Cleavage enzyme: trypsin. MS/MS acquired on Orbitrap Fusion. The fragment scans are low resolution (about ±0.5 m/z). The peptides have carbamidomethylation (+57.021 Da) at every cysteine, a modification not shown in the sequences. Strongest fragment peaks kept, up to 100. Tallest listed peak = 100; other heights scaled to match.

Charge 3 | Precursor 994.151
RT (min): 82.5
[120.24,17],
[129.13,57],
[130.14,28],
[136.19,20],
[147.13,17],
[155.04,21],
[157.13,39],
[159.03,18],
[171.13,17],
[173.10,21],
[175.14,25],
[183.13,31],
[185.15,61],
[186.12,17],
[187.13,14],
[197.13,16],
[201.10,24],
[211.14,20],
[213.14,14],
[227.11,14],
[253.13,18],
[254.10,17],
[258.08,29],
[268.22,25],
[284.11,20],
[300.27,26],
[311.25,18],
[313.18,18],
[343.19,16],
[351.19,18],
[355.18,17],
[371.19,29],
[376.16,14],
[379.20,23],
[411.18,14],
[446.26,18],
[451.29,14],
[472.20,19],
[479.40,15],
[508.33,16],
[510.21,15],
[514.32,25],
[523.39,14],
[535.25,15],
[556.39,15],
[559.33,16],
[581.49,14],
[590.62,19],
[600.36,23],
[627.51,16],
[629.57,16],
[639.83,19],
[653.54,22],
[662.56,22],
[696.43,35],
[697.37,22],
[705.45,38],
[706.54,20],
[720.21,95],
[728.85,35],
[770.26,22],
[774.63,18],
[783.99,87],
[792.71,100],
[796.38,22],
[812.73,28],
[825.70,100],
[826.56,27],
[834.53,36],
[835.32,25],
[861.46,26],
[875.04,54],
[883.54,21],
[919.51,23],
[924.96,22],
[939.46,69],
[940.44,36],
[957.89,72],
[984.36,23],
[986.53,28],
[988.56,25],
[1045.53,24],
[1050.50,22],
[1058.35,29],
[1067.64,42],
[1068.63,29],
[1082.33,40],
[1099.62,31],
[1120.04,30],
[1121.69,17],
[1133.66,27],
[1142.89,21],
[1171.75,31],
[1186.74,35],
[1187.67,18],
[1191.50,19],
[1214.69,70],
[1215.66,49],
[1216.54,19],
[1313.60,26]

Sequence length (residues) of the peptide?
28 residues long.

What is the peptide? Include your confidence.
GTIDGRPVGVFSHDQTVFQGSVGEMFGR (99%)

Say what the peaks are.
175.14 -> y1 +R | 379.20 -> y3 +FG | 510.21 -> y4 +M | 696.43 -> y6 +GE | 939.46 -> y9 +GSV | 1067.64 -> y10 +Q | 1214.69 -> y11 +F | 1313.60 -> y12 +V | 1142.89 -> y21^2+ | 1191.50 -> y22^2+ +P | 600.36 -> b6 | 1099.62 -> b11 | 1186.74 -> b12 +S | 662.56 -> b13^2+ +H | 720.21 -> b14^2+ +D | 783.99 -> b15^2+ +Q | 834.53 -> b16^2+ +T | 957.89 -> b18^2+ +VF | 1171.75 -> b23^2+ | 157.13 -> y1-18 | 825.70 -> b16-18^2+ | 875.04 -> b17-18^2+ | 988.56 -> p-18^3+ | 120.24 -> immonium F | 940.44 -> y9 isotope | 1068.63 -> y10 isotope | 1187.67 -> b12 isotope | 1215.66 -> y11 isotope

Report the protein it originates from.
Propionyl-CoA carboxylase beta chain (MSMEG_6391, A0R616), residues 79 to 106.